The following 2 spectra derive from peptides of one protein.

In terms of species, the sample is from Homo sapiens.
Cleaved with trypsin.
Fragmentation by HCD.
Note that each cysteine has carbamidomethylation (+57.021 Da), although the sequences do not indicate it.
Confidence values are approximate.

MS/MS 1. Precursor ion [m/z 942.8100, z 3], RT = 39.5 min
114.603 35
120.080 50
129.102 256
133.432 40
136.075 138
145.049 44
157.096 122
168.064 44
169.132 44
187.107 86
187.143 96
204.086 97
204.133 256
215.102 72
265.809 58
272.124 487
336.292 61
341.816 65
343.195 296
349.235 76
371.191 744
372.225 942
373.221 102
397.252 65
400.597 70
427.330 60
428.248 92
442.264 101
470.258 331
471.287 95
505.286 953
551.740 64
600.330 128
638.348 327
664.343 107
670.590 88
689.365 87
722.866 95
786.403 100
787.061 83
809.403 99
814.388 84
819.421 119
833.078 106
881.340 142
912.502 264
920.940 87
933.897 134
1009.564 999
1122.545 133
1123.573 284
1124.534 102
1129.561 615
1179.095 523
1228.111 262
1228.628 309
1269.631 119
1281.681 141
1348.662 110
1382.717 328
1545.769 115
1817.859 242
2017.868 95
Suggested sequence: GVDVVVGGHSNTFLYTGNPPSKEVPAGK [strong, 90%]
Fragment matches:
204.133 y2+ +GK
372.225 y4+ +PA
471.287 y5+ +V
600.330 y6+ +E
912.502 y9+ +PSK
1009.564 y10+ +P
505.286 y10++
1281.681 y13+ +TGN
722.866 y14++ +Y
1129.561 y22++
1179.095 y23++ +V
1228.628 y24++ +V
157.096 b2+ +GV
272.124 b3+ +D
371.191 b4+ +V
470.258 b5+ +V
1122.545 b12+
1269.631 b13+ +F
1382.717 b14+ +L
1545.769 b15+ +Y
1817.859 b18+ +TGN
1228.111 b24++
187.107 y2-NH3+
129.102 a2+
343.195 a4+
442.264 a5+
215.102 internal-VD
638.348 internal-PPSKEV
120.080 Imm-F
136.075 Imm-Y

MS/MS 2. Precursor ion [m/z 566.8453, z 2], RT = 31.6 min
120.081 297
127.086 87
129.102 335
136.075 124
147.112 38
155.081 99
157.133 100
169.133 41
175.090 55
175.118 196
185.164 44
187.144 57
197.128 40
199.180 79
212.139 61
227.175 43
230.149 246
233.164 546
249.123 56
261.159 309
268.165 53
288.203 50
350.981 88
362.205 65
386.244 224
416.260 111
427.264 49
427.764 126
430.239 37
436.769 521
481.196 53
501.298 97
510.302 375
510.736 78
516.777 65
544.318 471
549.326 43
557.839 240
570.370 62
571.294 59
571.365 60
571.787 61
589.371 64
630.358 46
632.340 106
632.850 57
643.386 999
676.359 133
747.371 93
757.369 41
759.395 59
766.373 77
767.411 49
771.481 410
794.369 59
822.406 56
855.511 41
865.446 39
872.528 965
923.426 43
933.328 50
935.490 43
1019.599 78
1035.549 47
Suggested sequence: LFTKVQQIR [very strong, 99%]
Fragment matches:
175.118 y1+ +R
288.203 y2+ +I
416.260 y3+ +Q
544.318 y4+ +Q
643.386 y5+ +V
771.481 y6+ +K
386.244 y6++
872.528 y7+ +T
436.769 y7++
1019.599 y8+ +F
510.302 y8++
261.159 b2+ +LF
362.205 b3+ +T
589.371 b5+ +KV
427.764 y7-H2O++
501.298 y8-H2O++
233.164 a2+
557.839 prec-H2O++
212.139 internal-TK-H2O
230.149 internal-TK
249.123 internal-FT
120.081 Imm-F

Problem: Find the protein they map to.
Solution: 5'-nucleotidase (NT5E, P21589).

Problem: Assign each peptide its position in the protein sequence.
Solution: LFTKVQQIR (64-72), GVDVVVGGHSNTFLYTGNPPSKEVPAGK (235-262).

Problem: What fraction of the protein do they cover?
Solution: Coverage 6% (37/574 residues).